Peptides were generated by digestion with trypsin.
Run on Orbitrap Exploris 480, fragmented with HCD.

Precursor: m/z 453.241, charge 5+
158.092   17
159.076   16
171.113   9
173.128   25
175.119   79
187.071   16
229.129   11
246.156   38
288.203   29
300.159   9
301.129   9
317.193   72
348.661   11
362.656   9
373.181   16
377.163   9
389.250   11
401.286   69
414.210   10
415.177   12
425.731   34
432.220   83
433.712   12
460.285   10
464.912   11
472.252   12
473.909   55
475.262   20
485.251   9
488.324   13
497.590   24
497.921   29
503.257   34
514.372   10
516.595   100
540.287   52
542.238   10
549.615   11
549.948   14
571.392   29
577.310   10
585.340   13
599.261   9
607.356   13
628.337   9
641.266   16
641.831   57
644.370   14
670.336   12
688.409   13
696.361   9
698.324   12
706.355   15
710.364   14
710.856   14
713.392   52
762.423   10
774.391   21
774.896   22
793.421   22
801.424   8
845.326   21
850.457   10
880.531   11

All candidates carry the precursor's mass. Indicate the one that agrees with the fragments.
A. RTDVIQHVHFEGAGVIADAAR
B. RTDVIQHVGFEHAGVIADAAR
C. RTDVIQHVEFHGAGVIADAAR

The answer is B, RTDVIQHVGFEHAGVIADAAR. Matches among the b and y ions: 18 for A, 20 for B and 18 for C.

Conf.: 0.99
Interpreted peaks: 158.092 is y1-NH3 | 159.076 is int(AD-CO) | 175.119 is y1 | 187.071 is int(AD) | 229.129 is y2-NH3 | 246.156 is y2 | 300.159 is y6-NH3^2 | 317.193 is y3 | 373.181 is b3 | 414.210 is y4-H2O | 425.731 is b7^2 | 432.220 is y4 | 472.252 is b4 | 473.909 is b12^3 | 475.262 is b8^2 | 485.251 is y5-H2O | 497.590 is b13^3 | 497.921 is b13^3 iso1 | 503.257 is y5 | 516.595 is b14^3 | 549.615 is b15^3 | 549.948 is b15^3 iso1 | 577.310 is b10^2 | 585.340 is b5 | 641.831 is b11^2 | 696.361 is b6-NH3 | 710.364 is b12^2 | 713.392 is b6 | 774.391 is b14^2 | 774.896 is b14^2 iso1 | 850.457 is b7